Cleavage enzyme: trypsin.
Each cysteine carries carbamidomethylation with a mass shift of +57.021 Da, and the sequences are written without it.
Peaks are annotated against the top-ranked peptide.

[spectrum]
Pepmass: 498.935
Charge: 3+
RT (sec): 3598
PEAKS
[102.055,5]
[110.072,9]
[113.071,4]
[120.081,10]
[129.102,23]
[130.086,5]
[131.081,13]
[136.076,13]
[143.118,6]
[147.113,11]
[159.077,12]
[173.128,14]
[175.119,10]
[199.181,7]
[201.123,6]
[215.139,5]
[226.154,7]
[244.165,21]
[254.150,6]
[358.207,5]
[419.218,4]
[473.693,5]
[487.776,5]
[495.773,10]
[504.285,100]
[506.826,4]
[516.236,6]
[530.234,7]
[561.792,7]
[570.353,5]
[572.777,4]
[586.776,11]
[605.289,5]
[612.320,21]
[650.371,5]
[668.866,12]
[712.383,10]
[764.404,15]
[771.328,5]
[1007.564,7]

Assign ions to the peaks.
{"y1 +K": 147.113, "y2 +P": 244.165, "y3 +N": 358.207, "y9": 1007.564, "y9++": 504.285, "y10++ +D": 561.792, "y11++ +T": 612.320, "y12++ +L": 668.866, "y13++ +S": 712.383, "b2 +AS": 159.077, "y1-H2O": 129.102, "y1-NH3": 130.086, "y2-H2O": 226.154, "b3-H2O": 254.150, "b10-H2O++": 495.773, "a2": 131.081, "internal SL-CO": 173.128, "internal SL": 201.123, "internal LT": 215.139, "immonium E": 102.055}

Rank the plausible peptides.
ASLTDPGRLPENPK (secure, 99%)

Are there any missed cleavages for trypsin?
Missed cleavage count: 1; located after R8.

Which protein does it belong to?
Palmitoyltransferase ZDHHC21 (Zdhhc21, Q9D270), residues 67 to 80.

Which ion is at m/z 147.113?
That peak, m/z 147.113, is y1: the last residue (K), charge 1+.